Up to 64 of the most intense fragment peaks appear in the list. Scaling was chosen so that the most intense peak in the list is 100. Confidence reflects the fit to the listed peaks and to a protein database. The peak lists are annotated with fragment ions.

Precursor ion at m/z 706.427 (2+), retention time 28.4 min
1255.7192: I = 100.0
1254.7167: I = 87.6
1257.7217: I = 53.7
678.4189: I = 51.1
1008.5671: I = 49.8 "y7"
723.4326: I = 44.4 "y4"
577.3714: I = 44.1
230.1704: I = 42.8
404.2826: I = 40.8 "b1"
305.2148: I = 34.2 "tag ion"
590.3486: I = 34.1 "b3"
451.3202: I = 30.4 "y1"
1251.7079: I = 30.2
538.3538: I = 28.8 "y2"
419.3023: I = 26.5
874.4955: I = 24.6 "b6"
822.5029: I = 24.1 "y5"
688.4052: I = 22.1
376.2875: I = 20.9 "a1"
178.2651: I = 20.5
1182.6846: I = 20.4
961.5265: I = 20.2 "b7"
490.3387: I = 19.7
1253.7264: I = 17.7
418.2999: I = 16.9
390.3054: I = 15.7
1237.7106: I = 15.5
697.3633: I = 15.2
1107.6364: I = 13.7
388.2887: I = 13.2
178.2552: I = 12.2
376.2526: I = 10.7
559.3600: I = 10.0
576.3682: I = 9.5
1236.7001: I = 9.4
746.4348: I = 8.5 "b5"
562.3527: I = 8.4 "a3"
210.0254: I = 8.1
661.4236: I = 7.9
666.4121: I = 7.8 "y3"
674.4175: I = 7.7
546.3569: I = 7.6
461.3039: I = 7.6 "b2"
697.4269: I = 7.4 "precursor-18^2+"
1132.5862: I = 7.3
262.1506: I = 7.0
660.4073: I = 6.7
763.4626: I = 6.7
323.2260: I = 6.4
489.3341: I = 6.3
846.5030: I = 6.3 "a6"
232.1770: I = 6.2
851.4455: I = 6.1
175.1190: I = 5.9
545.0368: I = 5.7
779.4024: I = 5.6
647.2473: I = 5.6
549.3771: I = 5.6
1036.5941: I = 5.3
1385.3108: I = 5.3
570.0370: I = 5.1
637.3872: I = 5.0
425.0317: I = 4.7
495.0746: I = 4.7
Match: [TMTpro]-VGEVGQSK[TMTpro]
Certainty: firm
Mods: a TMTpro tag on the N-terminus and a TMTpro tag on K8; Calculated mass: 1410.8328 Da; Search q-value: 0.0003; From protein: Protein mono-ADP-ribosyltransferase PARP3 (Parp3, Q3ULW8); Protein's organism: Mus musculus; Measured neutral mass: 1410.839 Da

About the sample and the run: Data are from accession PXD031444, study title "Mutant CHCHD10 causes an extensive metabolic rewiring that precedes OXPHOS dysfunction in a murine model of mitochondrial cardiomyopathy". Origin (species): Mus musculus. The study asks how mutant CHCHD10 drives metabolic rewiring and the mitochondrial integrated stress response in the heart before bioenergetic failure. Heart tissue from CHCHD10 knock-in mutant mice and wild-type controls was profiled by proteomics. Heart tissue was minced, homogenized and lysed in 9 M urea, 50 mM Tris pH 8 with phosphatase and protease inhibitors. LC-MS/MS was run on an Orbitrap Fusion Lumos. Proteolysis: trypsin. How were the spectra acquired? On Orbitrap Fusion Lumos, using HCD.